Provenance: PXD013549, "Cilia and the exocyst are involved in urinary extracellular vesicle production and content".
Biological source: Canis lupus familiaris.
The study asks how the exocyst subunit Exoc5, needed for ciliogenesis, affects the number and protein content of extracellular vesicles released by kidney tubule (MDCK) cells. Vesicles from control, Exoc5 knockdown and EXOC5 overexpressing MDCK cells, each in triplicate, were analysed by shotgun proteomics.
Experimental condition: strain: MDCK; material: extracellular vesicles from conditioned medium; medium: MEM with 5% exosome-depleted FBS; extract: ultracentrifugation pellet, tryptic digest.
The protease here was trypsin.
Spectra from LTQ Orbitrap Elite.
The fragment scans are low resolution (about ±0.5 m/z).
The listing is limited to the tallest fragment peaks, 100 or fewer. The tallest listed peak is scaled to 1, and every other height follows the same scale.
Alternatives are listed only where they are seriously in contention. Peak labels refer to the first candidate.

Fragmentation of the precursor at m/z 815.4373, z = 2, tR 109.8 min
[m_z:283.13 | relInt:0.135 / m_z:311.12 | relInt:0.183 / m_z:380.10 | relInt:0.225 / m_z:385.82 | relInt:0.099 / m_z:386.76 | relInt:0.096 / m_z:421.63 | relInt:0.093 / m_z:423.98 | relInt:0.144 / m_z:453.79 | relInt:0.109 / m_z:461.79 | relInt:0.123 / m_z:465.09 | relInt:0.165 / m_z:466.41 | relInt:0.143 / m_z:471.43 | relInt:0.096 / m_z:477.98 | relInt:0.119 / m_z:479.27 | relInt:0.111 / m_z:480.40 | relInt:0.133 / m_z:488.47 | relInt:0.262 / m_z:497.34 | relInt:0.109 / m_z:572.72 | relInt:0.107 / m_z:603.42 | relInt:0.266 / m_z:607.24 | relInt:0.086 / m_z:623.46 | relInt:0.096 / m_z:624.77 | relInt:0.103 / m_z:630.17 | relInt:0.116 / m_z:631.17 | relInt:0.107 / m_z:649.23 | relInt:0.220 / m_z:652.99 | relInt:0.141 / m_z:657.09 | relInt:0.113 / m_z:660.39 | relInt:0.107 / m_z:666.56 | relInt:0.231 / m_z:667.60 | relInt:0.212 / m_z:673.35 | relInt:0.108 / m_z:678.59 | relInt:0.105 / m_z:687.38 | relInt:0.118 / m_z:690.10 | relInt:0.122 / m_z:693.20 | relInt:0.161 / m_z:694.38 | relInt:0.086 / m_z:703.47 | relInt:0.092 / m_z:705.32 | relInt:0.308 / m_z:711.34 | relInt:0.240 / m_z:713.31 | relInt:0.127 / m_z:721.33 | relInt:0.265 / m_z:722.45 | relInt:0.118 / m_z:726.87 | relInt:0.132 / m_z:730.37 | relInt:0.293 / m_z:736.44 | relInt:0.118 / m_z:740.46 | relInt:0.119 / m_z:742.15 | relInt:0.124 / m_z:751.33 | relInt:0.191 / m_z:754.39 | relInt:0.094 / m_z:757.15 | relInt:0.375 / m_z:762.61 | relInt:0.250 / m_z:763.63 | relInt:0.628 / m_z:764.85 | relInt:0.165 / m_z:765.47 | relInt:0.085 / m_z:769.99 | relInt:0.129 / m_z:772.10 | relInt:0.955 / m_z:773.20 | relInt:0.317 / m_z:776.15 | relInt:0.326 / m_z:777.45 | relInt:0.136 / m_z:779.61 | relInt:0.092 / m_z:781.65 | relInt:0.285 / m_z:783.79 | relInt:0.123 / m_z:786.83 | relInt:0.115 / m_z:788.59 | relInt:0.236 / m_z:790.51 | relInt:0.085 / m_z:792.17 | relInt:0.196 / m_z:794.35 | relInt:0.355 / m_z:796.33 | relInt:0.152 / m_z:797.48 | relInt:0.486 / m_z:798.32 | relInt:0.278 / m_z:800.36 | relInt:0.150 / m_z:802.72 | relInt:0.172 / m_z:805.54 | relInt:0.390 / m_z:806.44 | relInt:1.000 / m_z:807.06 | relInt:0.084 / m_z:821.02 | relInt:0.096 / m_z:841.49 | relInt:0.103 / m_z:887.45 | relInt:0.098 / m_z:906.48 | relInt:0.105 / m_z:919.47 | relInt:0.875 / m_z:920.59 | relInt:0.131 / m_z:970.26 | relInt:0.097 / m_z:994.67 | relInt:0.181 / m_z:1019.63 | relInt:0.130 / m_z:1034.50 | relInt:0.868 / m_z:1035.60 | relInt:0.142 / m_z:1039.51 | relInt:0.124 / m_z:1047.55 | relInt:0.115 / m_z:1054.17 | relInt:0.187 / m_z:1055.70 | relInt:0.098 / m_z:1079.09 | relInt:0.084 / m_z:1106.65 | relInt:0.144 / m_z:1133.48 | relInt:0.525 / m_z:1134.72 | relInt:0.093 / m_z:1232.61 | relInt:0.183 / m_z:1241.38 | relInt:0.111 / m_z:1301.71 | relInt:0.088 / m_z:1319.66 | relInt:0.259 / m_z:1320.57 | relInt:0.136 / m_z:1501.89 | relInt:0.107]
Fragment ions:
- a3, 283.13
- b3, 311.12
- b4-18, 380.10
- b5-18, 479.27
- b5, 497.34
- y11^2+, 660.39
- y5, 705.32
- b7, 711.34
- y7, 919.47
- y7 iso1, 920.59
- y8, 1034.50
- y8 iso1, 1035.60
- y9, 1133.48
- y10, 1232.61
- y11, 1319.66
- y11 iso1, 1320.57
What it could be:
1. PNVSVVDLTC[+57.0215]RLEK, probability 99%
Calculated mass: 1628.8556 Da; Neutral mass: 1628.860 Da; Stretches of unproven order: P1-V3, L8-T9, C10-K14